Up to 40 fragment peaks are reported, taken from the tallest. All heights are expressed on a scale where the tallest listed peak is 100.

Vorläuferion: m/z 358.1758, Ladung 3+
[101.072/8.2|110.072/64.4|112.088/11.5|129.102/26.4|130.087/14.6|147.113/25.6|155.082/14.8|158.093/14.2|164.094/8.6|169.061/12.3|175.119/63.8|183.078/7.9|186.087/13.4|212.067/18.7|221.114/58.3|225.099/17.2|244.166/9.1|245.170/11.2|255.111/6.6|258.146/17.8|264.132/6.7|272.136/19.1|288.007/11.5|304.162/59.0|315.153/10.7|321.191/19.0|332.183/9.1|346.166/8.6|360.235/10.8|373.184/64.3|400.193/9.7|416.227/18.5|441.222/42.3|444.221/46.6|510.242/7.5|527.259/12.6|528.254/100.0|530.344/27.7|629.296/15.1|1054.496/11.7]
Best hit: RDTATSHER (confident, 99%)
Calculated monoisotopic mass: 1071.5057 Da
Precursor error: -0.2 ppm
Explained intensity: 68%
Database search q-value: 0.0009
Species: Bacillus subtilis
Observed mass: 1071.506 Da
Peptide ends: one end was not made by the enzyme
Marked peaks: imm(H) 110.07 | imm(R-NH3) 112.09 | y_1-NH3 158.09 | y_1 175.12 | y_3(2+) 221.11 | int. SH 225.10 | b_2-NH3 255.11 | b_5-H2O(2+) 264.13 | b_2 272.14 | y_2 304.16 | y_5(2+) 315.15 | b_3 373.18 | a_4 416.23 | y_3 441.22 | b_4 444.22 | y_4-H2O 510.24 | b_5-H2O 527.26 | y_4 528.25 | y_5 629.30

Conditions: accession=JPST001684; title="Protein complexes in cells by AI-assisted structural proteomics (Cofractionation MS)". Species: Bacillus subtilis subsp. subtilis str. 168. Sample details: strain: 168. Protein digestion was performed with trypsin. The instrument used was Q Exactive.